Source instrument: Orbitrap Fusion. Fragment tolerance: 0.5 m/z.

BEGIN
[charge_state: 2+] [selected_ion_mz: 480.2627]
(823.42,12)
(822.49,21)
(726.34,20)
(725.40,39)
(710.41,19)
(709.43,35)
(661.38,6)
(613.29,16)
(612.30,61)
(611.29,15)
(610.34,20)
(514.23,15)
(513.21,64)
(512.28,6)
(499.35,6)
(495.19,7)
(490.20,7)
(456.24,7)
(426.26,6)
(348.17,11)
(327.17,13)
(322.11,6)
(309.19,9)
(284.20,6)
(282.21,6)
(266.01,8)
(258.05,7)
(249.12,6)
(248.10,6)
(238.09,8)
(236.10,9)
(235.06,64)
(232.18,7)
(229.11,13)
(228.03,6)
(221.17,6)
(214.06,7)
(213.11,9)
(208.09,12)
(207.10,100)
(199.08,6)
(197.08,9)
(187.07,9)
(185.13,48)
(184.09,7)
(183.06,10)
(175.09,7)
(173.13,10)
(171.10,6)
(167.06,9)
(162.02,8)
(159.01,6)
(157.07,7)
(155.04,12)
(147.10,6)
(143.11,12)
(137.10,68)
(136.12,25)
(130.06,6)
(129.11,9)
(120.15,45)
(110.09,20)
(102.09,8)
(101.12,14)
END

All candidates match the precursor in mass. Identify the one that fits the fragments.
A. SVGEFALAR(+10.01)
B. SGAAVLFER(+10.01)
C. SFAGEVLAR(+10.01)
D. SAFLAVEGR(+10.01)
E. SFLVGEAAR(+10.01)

It is E, SFLVGEAAR(+10.01).

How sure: 99%
Explained peaks:
ion	m/z
y1	185.13
y3	327.17
y4	456.24
y4²⁺	229.11
y5	513.21
y6	612.30
y7	725.40
b2	235.06
b3	348.17
y1-H2O	167.06
y2-H2O	238.09
y3-H2O	309.19
y5-H2O	495.19
a2	207.10
imm. F	120.15
y5+i	514.23
y6+i	613.29
y7+i	726.34